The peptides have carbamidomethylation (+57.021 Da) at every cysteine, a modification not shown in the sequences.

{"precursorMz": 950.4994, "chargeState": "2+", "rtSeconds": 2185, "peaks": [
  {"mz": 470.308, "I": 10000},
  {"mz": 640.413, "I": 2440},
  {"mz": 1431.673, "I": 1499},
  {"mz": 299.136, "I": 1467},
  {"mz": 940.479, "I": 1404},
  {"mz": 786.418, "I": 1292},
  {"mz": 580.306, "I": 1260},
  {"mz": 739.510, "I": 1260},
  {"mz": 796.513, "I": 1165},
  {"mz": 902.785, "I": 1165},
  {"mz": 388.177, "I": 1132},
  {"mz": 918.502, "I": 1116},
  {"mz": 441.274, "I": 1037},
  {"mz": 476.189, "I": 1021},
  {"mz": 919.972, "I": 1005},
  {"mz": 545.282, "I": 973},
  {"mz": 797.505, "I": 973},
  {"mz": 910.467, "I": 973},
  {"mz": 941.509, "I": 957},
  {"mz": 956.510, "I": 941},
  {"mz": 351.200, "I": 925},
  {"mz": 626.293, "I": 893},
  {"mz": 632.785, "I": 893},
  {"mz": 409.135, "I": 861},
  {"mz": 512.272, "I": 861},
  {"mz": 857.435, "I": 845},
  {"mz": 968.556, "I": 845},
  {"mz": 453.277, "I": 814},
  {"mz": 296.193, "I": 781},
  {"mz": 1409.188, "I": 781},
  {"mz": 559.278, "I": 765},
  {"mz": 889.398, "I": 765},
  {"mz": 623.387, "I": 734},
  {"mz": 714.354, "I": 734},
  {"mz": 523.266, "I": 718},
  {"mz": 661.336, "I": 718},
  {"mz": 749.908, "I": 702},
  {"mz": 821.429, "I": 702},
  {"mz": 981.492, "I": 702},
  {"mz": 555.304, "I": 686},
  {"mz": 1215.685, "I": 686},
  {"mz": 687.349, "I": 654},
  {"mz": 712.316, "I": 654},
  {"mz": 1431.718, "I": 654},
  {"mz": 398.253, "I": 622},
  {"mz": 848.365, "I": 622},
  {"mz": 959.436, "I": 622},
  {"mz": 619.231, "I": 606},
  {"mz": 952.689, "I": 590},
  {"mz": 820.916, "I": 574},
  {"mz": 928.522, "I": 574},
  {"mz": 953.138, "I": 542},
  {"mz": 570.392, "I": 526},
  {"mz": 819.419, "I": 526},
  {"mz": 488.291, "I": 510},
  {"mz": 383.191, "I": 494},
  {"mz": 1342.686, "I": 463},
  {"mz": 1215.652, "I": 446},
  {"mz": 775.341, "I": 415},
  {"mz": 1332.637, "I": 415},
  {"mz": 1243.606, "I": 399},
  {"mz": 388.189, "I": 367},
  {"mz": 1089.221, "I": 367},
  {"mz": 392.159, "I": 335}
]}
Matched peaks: y_4 at 470.308; y_6 at 640.413; y_8 at 796.513; y_10 at 968.556; b_4 at 388.177; y_4-NH3 at 453.277; y_6-NH3 at 623.387; b_3-H2O at 299.136; precursor-CH4SO^2+ at 918.502; precursor-H2O^2+ at 941.509
Likeliest peptide: SQTAGLQVM(ox)GDGVAVPVVR
Reliability: good, 90%
Modifications: oxidation on M9 | Monoisotopic mass: 1898.9884 Da | Mass error: -2.2 ppm | Share of listed intensity explained: 34% | Backbone bonds with an ion: 5 of 18 | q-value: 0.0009 | Protein's organism: Caulobacter vibrioides | Neutral mass: 1898.984 Da

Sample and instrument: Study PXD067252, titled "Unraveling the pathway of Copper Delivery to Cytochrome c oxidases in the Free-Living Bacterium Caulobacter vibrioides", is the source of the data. In terms of species, the sample is from Caulobacter vibrioides NA1000. Sample conditions: strain: NA1000; material: whole cells. Protease used: trypsin. Mass spectrometer used: timsTOF Pro.